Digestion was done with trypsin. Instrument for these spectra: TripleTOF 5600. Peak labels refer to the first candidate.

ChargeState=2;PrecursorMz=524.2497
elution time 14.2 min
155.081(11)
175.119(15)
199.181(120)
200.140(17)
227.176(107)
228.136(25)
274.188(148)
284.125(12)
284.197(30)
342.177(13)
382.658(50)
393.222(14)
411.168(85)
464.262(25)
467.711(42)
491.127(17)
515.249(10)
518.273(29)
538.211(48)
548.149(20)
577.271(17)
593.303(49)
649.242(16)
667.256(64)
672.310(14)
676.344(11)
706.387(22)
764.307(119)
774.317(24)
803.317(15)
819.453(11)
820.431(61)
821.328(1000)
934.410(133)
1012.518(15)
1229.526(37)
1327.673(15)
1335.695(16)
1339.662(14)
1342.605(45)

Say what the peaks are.
175.119 is y1 +R, 274.188 is y2 +V, 538.211 is y4 +C[+45.9877]D, 667.256 is y5 +E, 764.307 is y6 +P, 382.658 is y6^2, 821.328 is y7 +G, 411.168 is y7^2, 934.410 is y8 +L, 467.711 is y8^2, 227.176 is b2 +IL, 284.197 is b3 +G, 774.317 is b7, 649.242 is y5-18, 803.317 is y7-18, 199.181 is a2, 515.249 is prec-18^2, 155.081 is int(GP), 284.125 is int(GPE), 491.127 is int(PEC[+45.9877]D)

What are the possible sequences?
1. ILGPEC[+45.9877]DVR, probability 99%

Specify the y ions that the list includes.
y1, y2, y4, y5, y6, y7 and y8.